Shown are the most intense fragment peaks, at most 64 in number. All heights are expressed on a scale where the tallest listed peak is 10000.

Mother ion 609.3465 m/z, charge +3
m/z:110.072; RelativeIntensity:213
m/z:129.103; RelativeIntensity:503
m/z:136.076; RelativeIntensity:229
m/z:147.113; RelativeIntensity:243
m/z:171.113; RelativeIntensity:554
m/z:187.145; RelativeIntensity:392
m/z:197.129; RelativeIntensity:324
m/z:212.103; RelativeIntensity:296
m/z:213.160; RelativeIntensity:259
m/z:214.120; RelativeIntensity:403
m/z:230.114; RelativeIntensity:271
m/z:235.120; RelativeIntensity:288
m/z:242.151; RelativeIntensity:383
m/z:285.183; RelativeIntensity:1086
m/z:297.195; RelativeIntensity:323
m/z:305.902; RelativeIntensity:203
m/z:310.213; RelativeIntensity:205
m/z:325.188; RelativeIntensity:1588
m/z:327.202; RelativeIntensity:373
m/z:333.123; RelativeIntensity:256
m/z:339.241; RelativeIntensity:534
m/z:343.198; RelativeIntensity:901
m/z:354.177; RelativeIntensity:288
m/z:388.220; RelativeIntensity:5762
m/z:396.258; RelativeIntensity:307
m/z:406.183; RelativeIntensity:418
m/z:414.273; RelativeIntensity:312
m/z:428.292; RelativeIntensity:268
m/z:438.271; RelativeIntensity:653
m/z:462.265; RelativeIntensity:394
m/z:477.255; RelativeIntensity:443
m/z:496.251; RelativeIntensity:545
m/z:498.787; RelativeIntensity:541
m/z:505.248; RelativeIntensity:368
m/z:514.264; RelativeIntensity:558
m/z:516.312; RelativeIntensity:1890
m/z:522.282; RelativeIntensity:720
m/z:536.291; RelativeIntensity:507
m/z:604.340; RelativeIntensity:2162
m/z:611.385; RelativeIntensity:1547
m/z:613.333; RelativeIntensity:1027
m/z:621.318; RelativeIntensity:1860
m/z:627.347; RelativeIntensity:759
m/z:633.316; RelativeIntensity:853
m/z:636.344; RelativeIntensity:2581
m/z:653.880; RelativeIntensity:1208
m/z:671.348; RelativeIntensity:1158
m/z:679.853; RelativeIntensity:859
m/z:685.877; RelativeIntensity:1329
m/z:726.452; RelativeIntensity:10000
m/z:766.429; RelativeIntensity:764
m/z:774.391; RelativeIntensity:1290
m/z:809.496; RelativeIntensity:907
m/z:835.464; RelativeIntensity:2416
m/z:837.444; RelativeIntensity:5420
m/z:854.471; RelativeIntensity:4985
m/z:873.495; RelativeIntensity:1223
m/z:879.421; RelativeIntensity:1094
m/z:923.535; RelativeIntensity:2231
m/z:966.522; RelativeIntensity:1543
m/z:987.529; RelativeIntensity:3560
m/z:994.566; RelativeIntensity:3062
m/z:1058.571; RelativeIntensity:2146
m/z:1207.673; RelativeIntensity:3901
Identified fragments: y7 at 726.452, y4 at 388.220, y9 at 987.529, y10-CH4SO at 994.566, y13++ at 636.344, y9-CH4SO at 923.535, y13-CH4SO++ at 604.340, y10 at 1058.571, y5 at 516.312, b4-H2O at 325.188, y6-H2O at 611.385, y14++ at 685.877, y8 at 873.495, y14-CH4SO++ at 653.880, b4 at 343.198, b5-H2O at 438.271, b2 at 171.113, internal PIK at 339.241, y1-H2O at 129.103, internal VGG at 214.120, b3 at 242.151, internal IVGG at 327.202, internal GAT-H2O at 212.103, internal GAT at 230.114, internal IV at 213.160, internal ANM[Oxidation] at 333.123, y1 at 147.113
Ranked matches:
  LGATIVGGVANM[Oxidation]PIKPGSK [confident, 99%]
Mods: oxidation on M12 | Formula: C80H140N22O24S | Theoretical neutral mass: 1825.0132 Da | Mass error: +2.5 ppm | Bonds covered: 12 of 18 | From protein: rRNA 2'-O-methyltransferase fibrillarin (BN1205_095540, B6K8L1)

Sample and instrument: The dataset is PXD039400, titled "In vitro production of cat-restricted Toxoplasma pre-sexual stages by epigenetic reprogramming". The study's record names Homo sapiens and Toxoplasma gondii RH. Experimental condition: strain: RH AP2XII-1 mAID / AP2XI-2 mAID; material: infected human foreskin fibroblast cells; genotype: AP2XII-1 and AP2XI-2 conditional double knockdown (auxin-inducible degron); treatment: indole-3-acetic acid (AP2 depletion); time: 48 h; medium: DMEM with 10% fetal bovine serum. The enzyme used for digestion was trypsin. Instrument of acquisition: Q Exactive HF.